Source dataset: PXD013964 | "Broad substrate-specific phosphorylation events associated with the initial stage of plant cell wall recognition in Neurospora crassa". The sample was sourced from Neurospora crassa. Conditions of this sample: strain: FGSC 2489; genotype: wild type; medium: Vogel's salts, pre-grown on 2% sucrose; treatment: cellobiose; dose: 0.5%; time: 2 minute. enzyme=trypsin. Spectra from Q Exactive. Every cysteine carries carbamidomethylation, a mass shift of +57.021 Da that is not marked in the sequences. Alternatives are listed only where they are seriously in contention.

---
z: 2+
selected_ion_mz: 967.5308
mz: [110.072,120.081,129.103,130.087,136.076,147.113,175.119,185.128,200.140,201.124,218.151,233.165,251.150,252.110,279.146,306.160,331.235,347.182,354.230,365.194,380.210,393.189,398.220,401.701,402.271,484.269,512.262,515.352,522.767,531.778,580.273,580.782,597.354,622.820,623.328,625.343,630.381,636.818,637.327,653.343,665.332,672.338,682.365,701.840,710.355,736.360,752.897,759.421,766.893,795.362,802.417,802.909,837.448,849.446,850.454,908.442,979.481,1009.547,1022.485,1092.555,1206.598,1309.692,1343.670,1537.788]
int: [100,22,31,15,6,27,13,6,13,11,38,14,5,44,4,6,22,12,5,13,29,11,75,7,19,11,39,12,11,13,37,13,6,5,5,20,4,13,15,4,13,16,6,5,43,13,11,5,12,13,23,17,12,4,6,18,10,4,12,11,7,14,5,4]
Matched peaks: {"147.113": "y_1+", "218.151": "y_2+", "331.235": "y_3+", "402.271": "y_4+", "515.352": "y_5+", "630.381": "y_6+", "759.421": "y_7+", "1309.692": "y_13+", "837.448": "y_16++", "398.220": "b_3+", "512.262": "b_4+", "625.343": "b_5+", "682.365": "b_6+", "531.778": "b_10++", "710.355": "b_13++", "766.893": "b_14++", "802.417": "b_15++", "129.103": "y_1-H2O+", "130.087": "y_1-NH3+", "200.140": "y_2-H2O+", "201.124": "y_2-NH3+", "380.210": "b_3-H2O+", "665.332": "b_6-NH3+", "850.454": "b_8-H2O+", "522.767": "b_10-H2O++", "701.840": "b_13-NH3++", "233.165": "a_2+", "484.269": "a_4+", "597.354": "a_5+", "185.128": "IA internal", "251.150": "IH internal", "252.110": "HN internal", "365.194": "IHN internal", "110.072": "imm H", "120.081": "imm F"}
Possible identities:
* FIHNLGSVGHIEDIAIAK (confidence 0.99)
Mods: none
Formula: C88H140N24O25
Monoisotopic mass: 1933.0421 Da
Precursor mass error: +2.5 ppm
Bond coverage: 13 of 17
Protein match: Glucosamine 6-phosphate N-acetyltransferase (NCU01902, Q7SHA4)
Residues: 98-115
Precursor neutral mass: 1933.047 Da
Order not shown by the fragments: F1-I2, S7-H10